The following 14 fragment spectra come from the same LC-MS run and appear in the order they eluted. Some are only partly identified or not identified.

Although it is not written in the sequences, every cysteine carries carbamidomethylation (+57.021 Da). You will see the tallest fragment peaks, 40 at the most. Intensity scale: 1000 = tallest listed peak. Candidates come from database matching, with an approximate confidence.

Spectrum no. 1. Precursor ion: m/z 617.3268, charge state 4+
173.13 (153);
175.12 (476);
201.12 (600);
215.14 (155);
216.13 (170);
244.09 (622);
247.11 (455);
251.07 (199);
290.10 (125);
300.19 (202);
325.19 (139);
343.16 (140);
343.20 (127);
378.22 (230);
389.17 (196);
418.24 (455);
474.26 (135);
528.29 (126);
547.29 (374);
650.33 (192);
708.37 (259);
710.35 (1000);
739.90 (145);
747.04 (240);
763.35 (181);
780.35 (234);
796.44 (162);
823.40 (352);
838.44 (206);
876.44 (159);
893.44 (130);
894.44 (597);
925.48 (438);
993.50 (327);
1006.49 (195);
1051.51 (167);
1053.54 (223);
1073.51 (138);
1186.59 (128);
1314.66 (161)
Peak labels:
175.12  y1+ +R
418.24  y4+ +GSV
547.29  y5+ +E
710.35  y6+ +Y
838.44  y7+ +K
925.48  y8+ +S
1053.54  y9+ +Q
747.04  y19+++
343.20  b3+ +VKD
325.19  b3-H2O+
343.16  internal DIN
Interpretation: VKDINDNRPTFLQSKYEGSVR
Reliability: 90%
Next best: none in contention
Theoretical neutral mass: 2465.2663 Da | Precursor error: +4.8 ppm | Explained intensity: 36% | Taxon: Homo sapiens

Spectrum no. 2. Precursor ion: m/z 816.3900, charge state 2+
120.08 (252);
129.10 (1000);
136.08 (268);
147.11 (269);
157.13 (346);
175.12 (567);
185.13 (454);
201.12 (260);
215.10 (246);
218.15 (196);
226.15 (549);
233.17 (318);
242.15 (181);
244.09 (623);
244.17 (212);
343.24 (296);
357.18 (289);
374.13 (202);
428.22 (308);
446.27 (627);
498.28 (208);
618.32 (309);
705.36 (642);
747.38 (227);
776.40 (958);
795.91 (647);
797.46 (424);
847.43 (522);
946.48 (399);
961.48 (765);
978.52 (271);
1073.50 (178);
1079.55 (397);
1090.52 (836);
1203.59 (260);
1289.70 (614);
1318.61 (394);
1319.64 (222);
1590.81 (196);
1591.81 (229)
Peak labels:
175.12  y1+ +R
446.27  y4+ +ATV
618.32  y6+ +GD
705.36  y7+ +S
776.40  y8+ +A
847.43  y9+ +A
961.48  y10+ +N
1090.52  y11+ +E
1203.59  y12+ +L
1318.61  y13+ +D
185.13  b2+ +AL
428.22  b4+ +QD
1073.50  y11-NH3+
157.13  a2+
201.12  internal TV
242.15  internal LQ
244.09  internal QD
357.18  internal LQD
Interpretation: ALQDLENAASGDATVR with an M+1 precursor
Reliability: 85%
Next best: ALQ(deam)DLENAASGDATVR 5%
Deamidation and a 13C precursor both add about 1 Da.
Theoretical neutral mass: 1629.7958 Da | Explained intensity: 53% | Taxon: Homo sapiens

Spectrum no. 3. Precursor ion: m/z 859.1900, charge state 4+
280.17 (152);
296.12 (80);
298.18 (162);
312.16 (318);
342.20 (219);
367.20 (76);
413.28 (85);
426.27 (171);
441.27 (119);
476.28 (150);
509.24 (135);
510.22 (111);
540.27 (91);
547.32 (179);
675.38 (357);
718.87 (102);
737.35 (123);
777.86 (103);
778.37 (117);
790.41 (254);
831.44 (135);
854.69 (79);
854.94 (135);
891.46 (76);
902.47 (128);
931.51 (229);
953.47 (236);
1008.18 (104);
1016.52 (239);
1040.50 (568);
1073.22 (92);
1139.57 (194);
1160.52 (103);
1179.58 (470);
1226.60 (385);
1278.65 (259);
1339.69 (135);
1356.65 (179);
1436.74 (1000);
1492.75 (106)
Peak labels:
476.28  y4+
547.32  y5+ +A
675.38  y6+ +Q
790.41  y7+ +D
953.47  y8+ +Y
1040.50  y9+ +S
1139.57  y10+ +V
1226.60  y11+ +S
1339.69  y12+ +L
1436.74  y13+ +P
718.87  y13++
931.51  y17++
1073.22  y29+++
296.12  b3-NH3+
509.24  b5-H2O+
510.22  b5-NH3+
737.35  b7-H2O+
777.86  b14-NH3++
854.69  parent-NH3++++
280.17  internal PSL-H2O
298.18  internal PSL
312.16  internal PVD
426.27  internal PSLK
540.27  internal PVDID
778.37  b14-NH3++ M+1
854.94  parent-NH3++++ M+1
Interpretation: QSPVDIDTHTAKYDPSLKPLSVSYDQATSLR with an M+1 precursor
Reliability: 90%
Next best: none in contention
Theoretical neutral mass: 3431.7209 Da | Explained intensity: 71% | Taxon: Homo sapiens

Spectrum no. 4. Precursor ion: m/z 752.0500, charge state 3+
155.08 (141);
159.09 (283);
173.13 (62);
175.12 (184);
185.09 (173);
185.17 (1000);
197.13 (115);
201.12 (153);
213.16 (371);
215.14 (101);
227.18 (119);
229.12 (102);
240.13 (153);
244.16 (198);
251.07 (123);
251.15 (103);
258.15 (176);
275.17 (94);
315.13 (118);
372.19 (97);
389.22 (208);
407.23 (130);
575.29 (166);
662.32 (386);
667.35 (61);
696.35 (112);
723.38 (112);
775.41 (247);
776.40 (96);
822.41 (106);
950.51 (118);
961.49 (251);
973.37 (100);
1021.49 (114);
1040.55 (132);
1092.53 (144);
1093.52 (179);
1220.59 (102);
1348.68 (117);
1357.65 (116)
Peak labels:
275.17  y2+ +QK
389.22  y3+ +N
575.29  y4+ +W
662.32  y5+ +S
775.41  y6+ +L
961.49  y7+ +W
1092.53  y8+ +M
1220.59  y9+ +Q
1357.65  y10+ +H
1021.49  y16++
213.16  b2+ +LV
258.15  y2-NH3+
372.19  y3-NH3+
185.17  a2+
173.13  internal LS-CO
201.12  internal LS
229.12  internal VE
251.15  internal LH
315.13  internal EGQ
159.09  immonium W
Interpretation: LVEGQEKLHQMWLSWNQK
Reliability: 90%
Next best: none in contention
Theoretical neutral mass: 2253.1365 Da | Precursor error: -3.7 ppm | Explained intensity: 63% | Taxon: Homo sapiens

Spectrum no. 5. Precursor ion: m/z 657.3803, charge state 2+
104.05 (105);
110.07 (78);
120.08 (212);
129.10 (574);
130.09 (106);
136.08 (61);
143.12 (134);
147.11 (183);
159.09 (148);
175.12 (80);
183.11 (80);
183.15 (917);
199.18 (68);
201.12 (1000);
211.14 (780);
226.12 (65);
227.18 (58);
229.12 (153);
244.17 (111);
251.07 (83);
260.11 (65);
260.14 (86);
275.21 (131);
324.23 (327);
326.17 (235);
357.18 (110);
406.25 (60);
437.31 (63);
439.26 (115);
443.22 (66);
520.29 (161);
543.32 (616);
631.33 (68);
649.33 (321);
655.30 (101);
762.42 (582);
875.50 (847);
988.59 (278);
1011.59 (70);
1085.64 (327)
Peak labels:
147.11  y1+ +K
275.21  y2+ +K
406.25  y3+ +M
520.29  y4+ +N
649.33  y5+ +E
762.42  y6+ +I
875.50  y7+ +L
988.59  y8+ +L
1085.64  y9+ +P
543.32  y9++
229.12  b2+ +DL
326.17  b3+ +P
439.26  b4+ +L
129.10  y1-H2O+
130.09  y1-NH3+
631.33  y5-H2O+
201.12  a2+
183.15  internal LP-CO
199.18  internal LL-CO
211.14  internal LP
227.18  internal LL
260.14  internal MK
324.23  internal LPL
357.18  internal IEN
437.31  internal LPLL
104.05  immonium M
Interpretation: DLPLLIENMKK
Reliability: 99%
Next best: none in contention
Theoretical neutral mass: 1312.7425 Da | Precursor error: +2.7 ppm | Explained intensity: 86% | Taxon: Homo sapiens

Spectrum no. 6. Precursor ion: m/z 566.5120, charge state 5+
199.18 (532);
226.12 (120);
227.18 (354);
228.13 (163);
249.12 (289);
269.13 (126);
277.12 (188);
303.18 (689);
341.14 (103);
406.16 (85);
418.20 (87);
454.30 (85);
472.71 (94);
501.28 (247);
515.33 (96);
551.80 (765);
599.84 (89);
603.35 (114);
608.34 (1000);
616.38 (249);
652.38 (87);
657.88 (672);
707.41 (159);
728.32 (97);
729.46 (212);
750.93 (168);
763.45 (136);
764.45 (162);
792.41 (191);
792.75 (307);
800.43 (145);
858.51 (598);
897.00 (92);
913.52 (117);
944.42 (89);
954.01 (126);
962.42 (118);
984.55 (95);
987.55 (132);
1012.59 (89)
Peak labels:
303.18  y3+ +AGR
418.20  y4+ +D
501.28  y9++
551.80  y10++ +T
608.34  y11++ +I
657.88  y12++ +V
707.41  y13++ +V
750.93  y14++ +S
954.01  y18++
792.41  y22+++
227.18  b2+ +IL
454.30  b4+ +LN
599.84  y11-NH3++
199.18  a2+
226.12  internal PQ
228.13  internal LN
341.14  internal PQD
792.75  y22+++ M+1
Interpretation: ILLNPQDKDGSFSVVITGLRKEDAGR
Reliability: 90%
Next best: none in contention
Theoretical neutral mass: 2827.5192 Da | Precursor error: +1.6 ppm | Explained intensity: 63% | Taxon: Homo sapiens

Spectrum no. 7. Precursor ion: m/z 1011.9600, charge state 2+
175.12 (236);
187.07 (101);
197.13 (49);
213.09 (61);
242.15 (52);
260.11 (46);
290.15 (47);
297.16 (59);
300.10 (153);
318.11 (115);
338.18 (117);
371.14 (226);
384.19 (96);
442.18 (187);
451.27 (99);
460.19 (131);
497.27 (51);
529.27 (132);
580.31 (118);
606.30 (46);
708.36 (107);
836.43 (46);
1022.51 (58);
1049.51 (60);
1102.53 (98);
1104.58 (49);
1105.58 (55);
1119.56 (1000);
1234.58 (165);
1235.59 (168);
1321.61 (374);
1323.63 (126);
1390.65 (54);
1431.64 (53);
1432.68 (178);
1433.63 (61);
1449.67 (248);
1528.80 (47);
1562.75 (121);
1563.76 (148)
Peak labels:
175.12  y1+ +R
338.18  y2+ +Y
451.27  y3+ +L
580.31  y4+ +E
708.36  y5+ +Q
836.43  y6+ +Q
1022.51  y7+ +W
1119.56  y8+ +P
1234.58  y9+ +D
1321.61  y10+ +S
1449.67  y11+ +Q
1562.75  y12+ +L
187.07  b2+ +EG
318.11  b3+ +M
460.19  b5+ +AA
1102.53  y8-NH3+
300.10  b3-H2O+
371.14  b4-H2O+
442.18  b5-H2O+
213.09  internal DP
242.15  internal LQ
260.11  internal GMA
1235.59  y9+ M+1
1563.76  y12+ M+1
Interpretation: EGMAALQSDPWQQELYR with an M+1 precursor
Reliability: 90%
Next best: none in contention
Theoretical neutral mass: 2020.9313 Da | Explained intensity: 78% | Taxon: Homo sapiens

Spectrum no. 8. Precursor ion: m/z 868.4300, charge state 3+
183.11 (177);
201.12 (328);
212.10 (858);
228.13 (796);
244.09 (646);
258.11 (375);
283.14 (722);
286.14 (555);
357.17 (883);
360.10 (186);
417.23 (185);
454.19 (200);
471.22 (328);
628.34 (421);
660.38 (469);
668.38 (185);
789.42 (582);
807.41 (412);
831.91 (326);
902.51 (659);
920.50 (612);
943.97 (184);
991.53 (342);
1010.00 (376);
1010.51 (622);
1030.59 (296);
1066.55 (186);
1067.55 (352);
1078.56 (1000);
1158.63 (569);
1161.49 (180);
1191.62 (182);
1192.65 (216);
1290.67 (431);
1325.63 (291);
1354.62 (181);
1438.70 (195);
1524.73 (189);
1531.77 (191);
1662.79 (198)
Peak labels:
660.38  y5+
789.42  y6+ +E
902.51  y7+ +I
1158.63  y9+ +QQ
1531.77  y12+ +NQM
1662.79  y13+ +M
831.91  y13++
1010.00  y16++ +DQL
1066.55  y17++ +I
228.13  b2+ +IN
471.22  b4+ +NE
943.97  y15-NH3++
454.19  b4-NH3+
Interpretation: INNEIDQLMNQMQQIETQQRK with an M+1 precursor
Reliability: 90%
Next best: none in contention
Theoretical neutral mass: 2601.2639 Da | Explained intensity: 31% | Taxon: Homo sapiens

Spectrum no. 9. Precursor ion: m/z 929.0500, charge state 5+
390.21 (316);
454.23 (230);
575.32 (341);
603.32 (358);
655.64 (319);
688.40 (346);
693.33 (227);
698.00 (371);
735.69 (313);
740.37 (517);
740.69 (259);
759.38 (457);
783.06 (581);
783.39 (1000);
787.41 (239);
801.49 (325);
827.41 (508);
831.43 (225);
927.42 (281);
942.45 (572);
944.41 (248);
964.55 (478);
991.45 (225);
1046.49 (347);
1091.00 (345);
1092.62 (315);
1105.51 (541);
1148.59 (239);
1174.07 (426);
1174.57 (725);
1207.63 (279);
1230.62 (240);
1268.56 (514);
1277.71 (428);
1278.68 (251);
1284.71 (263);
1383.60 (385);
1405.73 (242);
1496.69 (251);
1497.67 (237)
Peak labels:
390.21  y3+ +NTR
603.32  y5+ +NV
740.37  y6+ +H
827.41  y7+ +S
942.45  y8+ +D
1105.51  y9+ +Y
1268.56  y10+ +Y
1383.60  y11+ +D
1496.69  y12+ +L
991.45  y16++
1091.00  y18++ +AQ
944.41  b8+
1046.49  b18++
698.00  b18+++
735.69  b19+++ +I
759.38  b20+++ +A
1174.07  b21++ +A
783.06  b21+++
1230.62  b22++ +I
783.39  b21+++ M+1
1174.57  b21++ M+1
Interpretation: KHEAFESDLAAHQDRVEQIAAIAQELNELDYYDSHNVNTR with an M+1 precursor
Reliability: 90%
Next best: none in contention
Theoretical neutral mass: 4639.1964 Da | Explained intensity: 63% | Taxon: Homo sapiens

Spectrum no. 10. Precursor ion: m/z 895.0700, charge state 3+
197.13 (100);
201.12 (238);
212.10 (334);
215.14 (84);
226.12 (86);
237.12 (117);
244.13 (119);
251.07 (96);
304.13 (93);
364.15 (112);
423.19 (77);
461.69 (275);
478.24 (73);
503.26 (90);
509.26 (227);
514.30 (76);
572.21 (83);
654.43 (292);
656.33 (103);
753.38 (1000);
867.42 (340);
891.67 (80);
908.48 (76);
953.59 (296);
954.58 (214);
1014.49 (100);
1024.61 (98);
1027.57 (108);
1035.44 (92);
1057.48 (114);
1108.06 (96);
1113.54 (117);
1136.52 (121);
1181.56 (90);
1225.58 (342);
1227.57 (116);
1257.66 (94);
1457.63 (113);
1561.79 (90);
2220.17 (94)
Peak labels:
509.26  y5+
656.33  y6+ +F
753.38  y7+ +P
867.42  y8+ +N
1014.49  y9+ +F
1225.58  y11+ +PN
423.19  b4+
1227.57  b10+
1457.63  b12+ +DD
304.13  b3-H2O+
364.15  internal TFD
Interpretation: GTYTFDIDKWDDPNFNPFSSTSK with an M+1 precursor
Reliability: 55%
Next best: GTYTFDIDKWDDPN(deam)FNPFSSTSK 35%
Deamidation and a 13C precursor both add about 1 Da.
Taxon: Homo sapiens

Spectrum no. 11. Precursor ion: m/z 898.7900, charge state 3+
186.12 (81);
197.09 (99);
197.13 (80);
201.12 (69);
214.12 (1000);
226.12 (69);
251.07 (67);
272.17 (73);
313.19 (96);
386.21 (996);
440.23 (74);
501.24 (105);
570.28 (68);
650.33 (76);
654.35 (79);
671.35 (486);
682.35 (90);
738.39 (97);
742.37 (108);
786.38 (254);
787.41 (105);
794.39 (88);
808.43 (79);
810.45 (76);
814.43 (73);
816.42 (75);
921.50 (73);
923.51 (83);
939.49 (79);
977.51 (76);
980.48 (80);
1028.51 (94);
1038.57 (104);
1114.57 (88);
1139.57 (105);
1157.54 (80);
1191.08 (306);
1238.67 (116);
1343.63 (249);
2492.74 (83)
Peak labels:
386.21  y3+ +PNR
501.24  y4+ +D
671.35  y6+ +GL
786.38  y7+ +D
1028.51  y9+ +EL
1157.54  y10+ +E
1343.63  y11+ +W
1191.08  y21++
794.39  y21+++
214.12  b2+ +VN
313.19  b3+ +V
682.35  b7+
570.28  y10-H2O++
197.09  b2-NH3+
977.51  b10-NH3+
186.12  a2+
197.13  internal VP
Interpretation: VNVPGSQAQLKEVWEELDGLDPNR with an M+1 precursor
Reliability: 90%
Next best: none in contention
Theoretical neutral mass: 2692.3457 Da | Explained intensity: 69% | Taxon: Homo sapiens

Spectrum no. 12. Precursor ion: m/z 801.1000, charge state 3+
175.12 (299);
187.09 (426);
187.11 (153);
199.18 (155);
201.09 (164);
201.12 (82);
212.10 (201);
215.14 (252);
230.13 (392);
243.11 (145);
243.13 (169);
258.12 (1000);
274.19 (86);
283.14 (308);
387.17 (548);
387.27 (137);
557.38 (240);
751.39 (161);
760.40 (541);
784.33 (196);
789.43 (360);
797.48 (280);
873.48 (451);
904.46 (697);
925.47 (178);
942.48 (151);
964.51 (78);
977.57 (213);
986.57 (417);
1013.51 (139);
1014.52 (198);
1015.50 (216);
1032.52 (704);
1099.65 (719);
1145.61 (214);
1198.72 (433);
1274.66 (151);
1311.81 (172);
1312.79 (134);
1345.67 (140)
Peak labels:
175.12  y1+ +R
760.40  y6+
873.48  y7+ +I
986.57  y8+ +L
1099.65  y9+ +L
1198.72  y10+ +V
1311.81  y11+ +L
797.48  y14++ +PNA
258.12  b2+ +AW
387.17  b3+ +E
230.13  a2+
212.10  internal PN
215.14  internal EL-CO
243.13  internal EL
283.14  internal PNA
Interpretation: AWELYGSPNALVLLIAQEKER with an M+1 precursor
Reliability: 65%
Next best: AWELYGSPN(deam)ALVLLIAQEKER 25%
Deamidation and a 13C precursor both add about 1 Da.
Taxon: Homo sapiens

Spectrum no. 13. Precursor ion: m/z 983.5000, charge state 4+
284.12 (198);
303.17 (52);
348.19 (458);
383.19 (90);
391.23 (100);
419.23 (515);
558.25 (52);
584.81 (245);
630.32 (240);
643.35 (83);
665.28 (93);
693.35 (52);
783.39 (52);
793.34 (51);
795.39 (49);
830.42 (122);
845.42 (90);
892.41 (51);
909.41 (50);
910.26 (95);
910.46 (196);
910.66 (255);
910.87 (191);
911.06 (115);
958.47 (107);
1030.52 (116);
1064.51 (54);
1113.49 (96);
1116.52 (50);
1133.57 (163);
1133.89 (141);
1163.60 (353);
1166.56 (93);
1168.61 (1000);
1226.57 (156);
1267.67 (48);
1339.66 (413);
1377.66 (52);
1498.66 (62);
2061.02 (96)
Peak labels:
693.35  y5+
830.42  y6+ +H
958.47  y7+ +Q
1168.61  y9+ +PI
584.81  y9++
1267.67  y10+ +V
1030.52  y17++
1377.66  y23++
1133.57  y29+++
348.19  b3+ +ALY
419.23  b4+ +A
391.23  a4+
Interpretation: ALYAIPGLDYVSHEDILPYTSTDQVPIQHELFER with an M+1 precursor
Reliability: 90%
Next best: none in contention
Theoretical neutral mass: 3928.9523 Da | Explained intensity: 46% | Taxon: Homo sapiens

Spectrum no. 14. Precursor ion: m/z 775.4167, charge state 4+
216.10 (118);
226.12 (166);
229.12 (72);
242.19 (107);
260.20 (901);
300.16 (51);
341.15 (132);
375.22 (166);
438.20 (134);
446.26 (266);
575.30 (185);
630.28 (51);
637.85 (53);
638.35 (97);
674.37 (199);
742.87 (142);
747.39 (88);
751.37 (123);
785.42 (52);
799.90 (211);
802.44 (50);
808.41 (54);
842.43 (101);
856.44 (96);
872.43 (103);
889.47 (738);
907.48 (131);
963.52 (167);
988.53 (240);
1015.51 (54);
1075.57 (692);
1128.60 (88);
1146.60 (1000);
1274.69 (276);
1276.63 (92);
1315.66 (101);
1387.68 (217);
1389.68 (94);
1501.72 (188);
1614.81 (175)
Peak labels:
260.20  y2+ +LK
375.22  y3+ +D
446.26  y4+ +A
575.30  y5+ +E
674.37  y6+ +V
802.44  y7+ +Q
889.47  y8+ +S
988.53  y9+ +V
1075.57  y10+ +S
1146.60  y11+ +A
1274.69  y12+ +K
637.85  y12++
856.44  b15++
242.19  y2-H2O+
872.43  y8-NH3+
1128.60  y11-H2O+
216.10  internal SQ
226.12  internal PQ
229.12  internal LD
300.16  internal VEA
341.15  internal PQD
438.20  internal PPQD
Interpretation: LPPQDFLDRLSSLDNLKASVSQVEADLK
Reliability: 90%
Next best: none in contention
Theoretical neutral mass: 3097.6295 Da | Precursor error: +2.6 ppm | Explained intensity: 73% | Taxon: Homo sapiens

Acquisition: The sample was obtained from Homo sapiens. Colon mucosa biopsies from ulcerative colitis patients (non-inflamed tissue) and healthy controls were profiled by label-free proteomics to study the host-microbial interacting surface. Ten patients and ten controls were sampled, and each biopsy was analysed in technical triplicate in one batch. Experimental condition: material: colon mucosa biopsy (sigmoid); clinical group: ulcerative colitis (non-inflamed tissue); method: nanoLC C18, Q Exactive Plus, positive DDA, label-free. The proteins had been digested by trypsin. The experiment used HCD for fragmentation.